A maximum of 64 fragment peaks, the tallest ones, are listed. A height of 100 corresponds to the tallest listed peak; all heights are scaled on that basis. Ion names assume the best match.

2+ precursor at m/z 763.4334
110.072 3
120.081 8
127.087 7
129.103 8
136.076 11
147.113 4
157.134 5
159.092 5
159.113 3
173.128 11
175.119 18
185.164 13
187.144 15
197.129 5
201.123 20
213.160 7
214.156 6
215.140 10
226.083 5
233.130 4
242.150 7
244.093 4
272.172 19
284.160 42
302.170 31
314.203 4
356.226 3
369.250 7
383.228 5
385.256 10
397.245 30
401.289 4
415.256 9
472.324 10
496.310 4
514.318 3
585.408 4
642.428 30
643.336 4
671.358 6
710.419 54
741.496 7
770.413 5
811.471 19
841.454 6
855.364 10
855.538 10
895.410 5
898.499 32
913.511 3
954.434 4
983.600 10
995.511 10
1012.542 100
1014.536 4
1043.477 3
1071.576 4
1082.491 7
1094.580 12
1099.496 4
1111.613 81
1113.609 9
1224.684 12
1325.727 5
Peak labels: y1 (175.12); y2 (272.17); y3 (385.26); y6 (710.42); y7 (811.47); y8 (898.50); y9 (1012.54); y10 (1111.61); y11 (1224.68); b2 (201.12); b3 (302.17); b4 (415.26); b5 (514.32); y9-NH3 (995.51); y10-NH3 (1094.58); b3-H2O (284.16); b4-H2O (397.25); b5-H2O (496.31); a2 (173.13); internal-IV-CO (185.16); internal-LT-CO (187.14); internal-LT-H2O (197.13); internal-IV (213.16); internal-LT (215.14)
What it could be: {"SLTIVNSTPEVIPR": 0.99}
Modified residues: none; Chemical formula: C67H116N18O22; Theoretical neutral mass: 1524.8512 Da; Mass error: +0.7 ppm; Intensity explained: 69%; Backbone bonds with an ion: 10 of 13; Measured neutral mass: 1524.852 Da; Order not shown by the fragments: S1-L2, P9-V11

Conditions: The sample was taken from Pseudomonas aeruginosa BWHPSA046. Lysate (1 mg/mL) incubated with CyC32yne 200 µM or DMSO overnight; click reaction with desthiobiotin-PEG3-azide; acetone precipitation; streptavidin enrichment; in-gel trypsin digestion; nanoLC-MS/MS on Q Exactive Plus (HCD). Sample conditions: strain: PAO1; material: total cell lysate; extract: streptavidin enrichment of desthiobiotin-clicked proteins. Proteins were subjected to digestion with trypsin. Acquisition instrument: Q Exactive Plus. Peaks come from MaxQuant's processed lists, in which most multiply charged fragments are given as 1+.